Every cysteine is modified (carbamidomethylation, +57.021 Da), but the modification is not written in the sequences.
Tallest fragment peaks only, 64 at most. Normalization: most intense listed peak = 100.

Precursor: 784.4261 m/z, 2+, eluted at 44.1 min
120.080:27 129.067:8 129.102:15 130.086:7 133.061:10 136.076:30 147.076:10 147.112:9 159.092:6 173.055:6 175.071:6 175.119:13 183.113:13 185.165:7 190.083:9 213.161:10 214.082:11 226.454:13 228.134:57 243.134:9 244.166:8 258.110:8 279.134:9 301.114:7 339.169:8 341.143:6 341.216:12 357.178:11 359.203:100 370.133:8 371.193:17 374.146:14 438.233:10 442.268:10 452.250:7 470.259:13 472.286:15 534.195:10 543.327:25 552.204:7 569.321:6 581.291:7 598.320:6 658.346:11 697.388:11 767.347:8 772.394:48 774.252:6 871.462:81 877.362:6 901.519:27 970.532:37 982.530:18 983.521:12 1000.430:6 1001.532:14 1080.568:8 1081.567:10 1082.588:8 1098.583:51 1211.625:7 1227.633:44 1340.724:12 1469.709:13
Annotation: b2+ = 129.067, y1+ = 175.119, internal VL-CO = 185.165, internal VL = 213.161, b3+ = 228.134, internal LE = 243.134, internal EQ = 258.110, internal NDA = 301.114, internal EQV-H2O = 339.169, b4+ = 341.216, internal EQV = 357.178, y3+ = 359.203, internal LEQ = 371.193, a5+ = 442.268, b5-H2O+ = 452.250, b5+ = 470.259, y4+ = 472.286, y5+ = 543.327, b6-NH3+ = 581.291, b6+ = 598.320, y6+ = 658.346, b7+ = 697.388, y7+ = 772.394, y8+ = 871.462, y9+ = 970.532, y10-H2O+ = 1080.568, y10-NH3+ = 1081.567, y10+ = 1098.583, y11+ = 1227.633, y12+ = 1340.724
Best candidate: GAVLEQVVNDALPSR
Posterior probability: 99%
Could also be: -
Bonds covered: 12 of 14

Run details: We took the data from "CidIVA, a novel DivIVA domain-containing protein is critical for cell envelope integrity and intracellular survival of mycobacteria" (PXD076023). Sample details: organism: Mycobacterium smegmatis; material: cell lysate immunoprecipitate; treatment: anti-FLAG pull-down; time: 12 h growth. Peptides were produced with trypsin as the protease. Note that the data were acquired on orbitrap with HCD fragmentation.